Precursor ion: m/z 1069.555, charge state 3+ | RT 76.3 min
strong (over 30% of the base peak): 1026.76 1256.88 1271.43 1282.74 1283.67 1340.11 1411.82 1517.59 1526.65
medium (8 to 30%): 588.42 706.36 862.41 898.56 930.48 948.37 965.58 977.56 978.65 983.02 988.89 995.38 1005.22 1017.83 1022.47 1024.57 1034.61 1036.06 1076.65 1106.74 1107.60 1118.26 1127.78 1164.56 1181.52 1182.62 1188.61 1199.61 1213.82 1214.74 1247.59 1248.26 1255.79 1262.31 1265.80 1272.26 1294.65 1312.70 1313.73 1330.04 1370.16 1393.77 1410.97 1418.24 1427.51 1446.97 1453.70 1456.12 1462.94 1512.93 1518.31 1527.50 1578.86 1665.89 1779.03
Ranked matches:
1) ELASQHDVDGFLVGGASLKPEFVDIINAKH: fairly confident, 90%
Modifications: none; Molecular formula: C144H224N38O45; Backbone bonds with an ion: 13 of 29; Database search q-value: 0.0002; Protein: Triosephosphate isomerase (TPI1, P00940); Residues: 219-248; Measured neutral mass: 3205.643 Da
Identified fragments: 706.36: b13^2 or y12^2, 862.41: b8-H2O, 898.56: y17^2, 948.37: y18^2, 965.58: y27^3, 977.56: b9-H2O, 978.65: b9-H2O M+1, 1024.57: a10, 1026.76: y29^3, 1034.61: b10-H2O, 1106.74: y21^2, 1181.52: b11-H2O, 1182.62: b11-NH3, 1199.61: b11, 1213.82: y23^2, 1256.88: b24^2, 1271.43: y24^2, 1282.74: y11, 1283.67: y11 M+1, 1294.65: b12-H2O, 1312.70: b12, 1340.11: y25^2, 1393.77: b13-H2O or y12-NH3, 1410.97: y12, 1411.82: b13, 1517.59: b29-H2O^2, 1526.65: b29^2, 1578.86: b16-H2O, 1665.89: b17-H2O, 1779.03: y17-NH3 or b18-H2O

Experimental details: Organism of origin: Gallus gallus. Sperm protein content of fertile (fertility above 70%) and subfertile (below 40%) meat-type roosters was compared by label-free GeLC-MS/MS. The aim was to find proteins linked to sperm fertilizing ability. Conditions of this sample: material: spermatozoa. The peptides come from proteins digested with trypsin. Instrument | LTQ Orbitrap Velos. Expect fragment mass errors of up to 0.5 m/z.